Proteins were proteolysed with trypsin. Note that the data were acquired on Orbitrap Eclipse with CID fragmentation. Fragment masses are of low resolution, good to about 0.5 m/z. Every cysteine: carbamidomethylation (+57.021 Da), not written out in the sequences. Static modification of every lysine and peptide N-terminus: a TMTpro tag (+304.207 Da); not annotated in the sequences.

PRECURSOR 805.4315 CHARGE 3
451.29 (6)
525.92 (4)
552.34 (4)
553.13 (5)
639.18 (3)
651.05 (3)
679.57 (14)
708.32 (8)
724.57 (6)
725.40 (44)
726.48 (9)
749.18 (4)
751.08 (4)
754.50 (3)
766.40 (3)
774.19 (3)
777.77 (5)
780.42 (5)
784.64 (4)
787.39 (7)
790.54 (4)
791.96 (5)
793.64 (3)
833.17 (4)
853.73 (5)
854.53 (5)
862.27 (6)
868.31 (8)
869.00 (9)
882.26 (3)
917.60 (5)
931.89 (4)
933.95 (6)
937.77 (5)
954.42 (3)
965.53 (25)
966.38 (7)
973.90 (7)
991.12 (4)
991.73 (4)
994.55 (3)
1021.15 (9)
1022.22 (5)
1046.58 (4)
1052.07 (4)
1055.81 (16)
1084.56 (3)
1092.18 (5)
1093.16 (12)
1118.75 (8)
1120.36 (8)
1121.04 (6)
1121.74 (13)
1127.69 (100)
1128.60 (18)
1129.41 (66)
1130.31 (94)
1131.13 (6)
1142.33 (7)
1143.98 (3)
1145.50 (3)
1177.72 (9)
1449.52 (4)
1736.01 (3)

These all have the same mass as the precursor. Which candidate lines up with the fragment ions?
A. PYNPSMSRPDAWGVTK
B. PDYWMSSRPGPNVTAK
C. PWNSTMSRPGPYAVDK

Best fit: A
A count of matched b and y ions gives 15 for A, 4 for B and 2 for C.

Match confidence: confident
Annotated peaks: [(451.29, "y1"), (552.34, "y2"), (679.57, "b3"), (708.32, "y4"), (725.40, "b10++"), (931.89, "b14++"), (965.53, "y6"), (966.38, "y6 M+1"), (994.55, "b6"), (1177.72, "y8"), (1449.52, "b10"), (1736.01, "y13")]